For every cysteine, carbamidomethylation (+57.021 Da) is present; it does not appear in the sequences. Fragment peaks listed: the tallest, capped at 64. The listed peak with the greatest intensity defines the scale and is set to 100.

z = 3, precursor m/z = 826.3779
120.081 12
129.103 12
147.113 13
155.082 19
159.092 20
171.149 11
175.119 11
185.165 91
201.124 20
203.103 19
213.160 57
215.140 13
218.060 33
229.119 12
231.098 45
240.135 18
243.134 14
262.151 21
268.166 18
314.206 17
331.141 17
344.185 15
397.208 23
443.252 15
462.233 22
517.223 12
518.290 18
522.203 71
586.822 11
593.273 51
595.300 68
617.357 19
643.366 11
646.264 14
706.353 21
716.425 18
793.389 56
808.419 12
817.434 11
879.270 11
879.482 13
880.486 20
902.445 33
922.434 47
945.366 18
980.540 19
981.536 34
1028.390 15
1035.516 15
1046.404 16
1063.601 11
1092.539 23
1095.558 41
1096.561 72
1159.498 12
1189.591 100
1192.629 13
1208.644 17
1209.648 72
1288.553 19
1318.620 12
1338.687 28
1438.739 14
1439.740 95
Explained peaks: y1 = 175.119, a2 = 201.124, b2 = 229.119, y2 = 262.151, internal PGL = 268.166, internal TLE = 344.185, internal LEPG = 397.208, y4 = 462.233, y5 = 593.273, y11++ = 595.300, y6 = 706.353, y7 = 793.389, y8 = 922.434, b8 = 945.366, y9 = 1035.516, b9 = 1046.404, y10 = 1092.539, b10 = 1159.498, y11 = 1189.591
ID: IDDPTDCQTLEPGLESIMAESR - 99%
PTMs: only the fixed ones | Calculated mass: 2476.1098 Da | Matched intensity: 33% | Bonds covered: 14 of 21 | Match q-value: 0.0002 | From protein: Angiotensin-converting enzyme (ace2, E7F9E5) | Neutral mass: 2476.112 Da | Order not shown by the fragments: I1-D2, D3-Q8, A19-E20
Probable co-eluting peptide: LVTELDTYVVEIEK/2 at m/z 825.95, with y1 = 147.113, b2 = 213.160, b3 = 314.206, b4 = 443.252, y6 = 716.425, y7 = 879.482, y9 = 1095.558, y10 = 1208.644, y12 = 1438.739

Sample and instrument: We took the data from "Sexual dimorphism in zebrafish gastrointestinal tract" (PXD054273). In terms of species, the sample is from Danio rerio. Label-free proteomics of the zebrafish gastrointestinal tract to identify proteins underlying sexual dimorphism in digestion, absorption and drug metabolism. The sample: material: gastrointestinal tract. Proteolysis: trypsin. Instrument: Q Exactive HF (fragmentation by HCD).